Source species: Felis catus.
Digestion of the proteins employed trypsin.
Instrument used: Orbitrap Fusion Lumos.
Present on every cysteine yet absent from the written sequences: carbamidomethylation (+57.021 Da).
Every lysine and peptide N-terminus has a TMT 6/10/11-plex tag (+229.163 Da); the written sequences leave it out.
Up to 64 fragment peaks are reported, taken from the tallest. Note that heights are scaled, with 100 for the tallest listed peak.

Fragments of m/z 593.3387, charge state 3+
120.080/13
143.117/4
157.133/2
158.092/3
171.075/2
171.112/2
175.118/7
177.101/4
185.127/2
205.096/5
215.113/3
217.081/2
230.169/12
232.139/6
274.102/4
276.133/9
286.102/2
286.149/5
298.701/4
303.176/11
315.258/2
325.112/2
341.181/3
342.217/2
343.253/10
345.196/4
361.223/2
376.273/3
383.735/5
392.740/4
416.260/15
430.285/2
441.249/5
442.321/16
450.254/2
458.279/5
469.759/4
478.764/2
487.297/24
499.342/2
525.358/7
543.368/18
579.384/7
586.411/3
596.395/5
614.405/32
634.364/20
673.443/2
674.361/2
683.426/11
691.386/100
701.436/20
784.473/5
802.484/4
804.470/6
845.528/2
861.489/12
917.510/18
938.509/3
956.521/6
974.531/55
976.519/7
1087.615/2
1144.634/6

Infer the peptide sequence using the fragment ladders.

The neutral mass is 1776.994 Da for the 3+ precursor at m/z 593.3387.

y ladder, starting at 19.018 for water plus a proton, read from the C-terminus:
y1 175.118: +156.100 = R
y2 232.139: +57.021 = G
y3 303.176: +71.037 = A
y4 416.260: +113.084 = L/I
y5 487.297: +71.037 = A
y6 634.364: +147.067 = F
y7 691.386: +57.022 = G
y8 804.470: +113.084 = L/I
y9 861.489: +57.019 = G
y10 976.519: +115.030 = D
Spacing between the final y ion and MH+: 801.48 = a gap (residues unknown)

b fragments, read from the N-terminus, starting with one proton (1.007):
b1 343.253: +342.246 = L/I with the terminal +229.16
b2 442.321: +99.068 = V
b3 543.368: +101.047 = T
b4 614.405: +71.037 = A
b5 701.436: +87.031 = S
b6 802.484: +101.048 = T
b7 917.510: +115.026 = D
b8 974.531: +57.021 = G
b9 1087.615: +113.084 = L/I
b10 1144.634: +57.019 = G

Result: LVTASTDGIGFAIAGR, 1776.994 Da (calculated). The mass differences alone cannot distinguish L from I.

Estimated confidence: 99%
Fragment ions: F immonium (120.080), int(GI-CO) (143.117), int(AI-CO) (157.133), y1-NH3 (158.092), int(GI) (171.112), y1 (175.118), int(GF-CO) (177.101), int(AI) (185.127), int(GF) (205.096), y2-NH3 (215.113), int(TD) (217.081), tag ion (230.169), y2 (232.139), int(TDG) (274.102), int(GFA) (276.133), y3-NH3 (286.149), y3 (303.176), a1 (315.258), b1 (343.253), y4 (416.260), b2 (442.321), y5 (487.297), b3-H2O (525.358), b3 (543.368), a4 (586.411), b4-H2O (596.395), b4 (614.405), y6 (634.364), a5 (673.443), y7-NH3 (674.361), b5-H2O (683.426), y7 (691.386), b5 (701.436), b6-H2O (784.473), b6 (802.484), y8 (804.470), y9 (861.489), b7 (917.510), b8-H2O (956.521), b8 (974.531), y10 (976.519), b9 (1087.615), b10 (1144.634)